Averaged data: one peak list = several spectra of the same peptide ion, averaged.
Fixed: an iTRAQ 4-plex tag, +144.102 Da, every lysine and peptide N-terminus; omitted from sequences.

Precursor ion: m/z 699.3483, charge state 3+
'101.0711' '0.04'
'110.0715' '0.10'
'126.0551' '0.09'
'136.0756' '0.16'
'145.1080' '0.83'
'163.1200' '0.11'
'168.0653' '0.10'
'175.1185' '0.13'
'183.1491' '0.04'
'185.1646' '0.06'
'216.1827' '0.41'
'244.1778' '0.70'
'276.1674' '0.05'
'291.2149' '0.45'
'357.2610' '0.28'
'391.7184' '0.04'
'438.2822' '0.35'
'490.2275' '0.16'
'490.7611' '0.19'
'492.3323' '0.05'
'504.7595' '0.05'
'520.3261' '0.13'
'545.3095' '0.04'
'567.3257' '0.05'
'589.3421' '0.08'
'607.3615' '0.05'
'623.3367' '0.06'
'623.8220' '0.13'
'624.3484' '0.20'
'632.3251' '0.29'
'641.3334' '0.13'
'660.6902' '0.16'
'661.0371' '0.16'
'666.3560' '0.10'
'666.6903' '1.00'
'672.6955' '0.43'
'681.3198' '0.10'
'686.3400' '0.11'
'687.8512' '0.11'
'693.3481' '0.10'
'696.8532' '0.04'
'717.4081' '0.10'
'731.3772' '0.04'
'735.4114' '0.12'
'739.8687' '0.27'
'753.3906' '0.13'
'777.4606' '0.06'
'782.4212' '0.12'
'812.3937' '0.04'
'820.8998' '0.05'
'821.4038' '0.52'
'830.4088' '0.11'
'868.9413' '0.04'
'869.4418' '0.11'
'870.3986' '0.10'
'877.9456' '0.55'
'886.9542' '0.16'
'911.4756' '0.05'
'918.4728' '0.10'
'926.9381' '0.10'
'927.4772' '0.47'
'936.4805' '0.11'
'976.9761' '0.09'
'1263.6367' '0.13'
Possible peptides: {"VIYSQPSTRS[+79.9663]EGEFK": 0.70, "VIYSQPS[+79.9663]TRSEGEFK": 0.20, "VIYSQPST[+79.9663]RSEGEFK": 0.10}
The site of the modification is ambiguous.
Protein match: Junctional adhesion molecule A (F11r, O88792)
Marked peaks (best match): 101.0711 Imm-Q | 136.0756 Imm-Y | 145.1080 intact tag | 216.1827 a(1) | 244.1778 b(1) | 291.2149 y(1) | 357.2610 b(2) | 438.2822 y(2) | 492.3323 a(3) | 520.3261 b(3) | 567.3257 y(3) | 589.3421 b(4)-H2O | 607.3615 b(4) | 623.3367 b(10)-H3PO4++ | 624.3484 y(4) | 632.3251 y(10)-H3PO4++ | 666.6903 parent-H3PO4+++ | 681.3198 y(10)++ | 687.8512 b(11)-H3PO4++ | 693.3481 parent-H2O+++ | 717.4081 b(5)-H2O | 735.4114 b(5) | 739.8687 y(12)-H3PO4++ | 753.3906 y(5) | 821.4038 y(13)-H3PO4++ | 870.3986 y(13)++ | 877.9456 y(14)-H3PO4++ | 926.9381 y(14)++ | 1263.6367 y(10)-H3PO4

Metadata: The specimen is from Mus musculus. Acquired with HCD fragmentation.